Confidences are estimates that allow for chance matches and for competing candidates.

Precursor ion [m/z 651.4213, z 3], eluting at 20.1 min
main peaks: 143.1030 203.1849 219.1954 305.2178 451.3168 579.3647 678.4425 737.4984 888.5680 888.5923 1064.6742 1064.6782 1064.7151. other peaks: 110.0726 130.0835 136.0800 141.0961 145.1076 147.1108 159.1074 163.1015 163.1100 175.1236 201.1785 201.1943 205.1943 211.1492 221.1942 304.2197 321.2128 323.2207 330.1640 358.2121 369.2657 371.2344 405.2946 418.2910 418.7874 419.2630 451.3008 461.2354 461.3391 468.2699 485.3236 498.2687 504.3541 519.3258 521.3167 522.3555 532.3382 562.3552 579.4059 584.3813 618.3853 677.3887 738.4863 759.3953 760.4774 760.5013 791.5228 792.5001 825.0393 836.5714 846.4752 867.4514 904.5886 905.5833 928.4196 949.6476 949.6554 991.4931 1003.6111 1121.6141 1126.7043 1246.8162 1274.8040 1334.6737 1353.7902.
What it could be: {"(itraq8)-K(itraq8)VIDPLVGAK(itraq8)": "near certain, 99%"}
Modified residues: an iTRAQ 8-plex tag on the N-terminus, an iTRAQ 8-plex tag on K1 and an iTRAQ 8-plex tag on K10
Formula: C69[13C]21H158N21[15N]3O22
Matched intensity: 33%
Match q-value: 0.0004
Residues the ladder does not order: none
Explained peaks:
1064.6782 b4
737.4984 b1
451.3168 y1
579.3647 y3
888.5923 y6
678.4425 y4
1274.8040 b6
418.7874 b2 2+
949.6554 b3
369.2657 b1 2+
836.5714 b2
1246.8162 a6
522.3555 y2
562.3552 y3-NH3
791.5228 y5
1003.6111 y7

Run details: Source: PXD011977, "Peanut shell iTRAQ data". The material is from Arachis hypogaea. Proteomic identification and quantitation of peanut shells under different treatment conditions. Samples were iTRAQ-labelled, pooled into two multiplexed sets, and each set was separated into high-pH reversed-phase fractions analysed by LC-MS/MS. The sample: run type: fraction series; material: shell; extract: high-pH reversed-phase peptide fraction; itraq channels: mixed treatment conditions. Protease for the digest: trypsin. The instrument was TripleTOF 5600.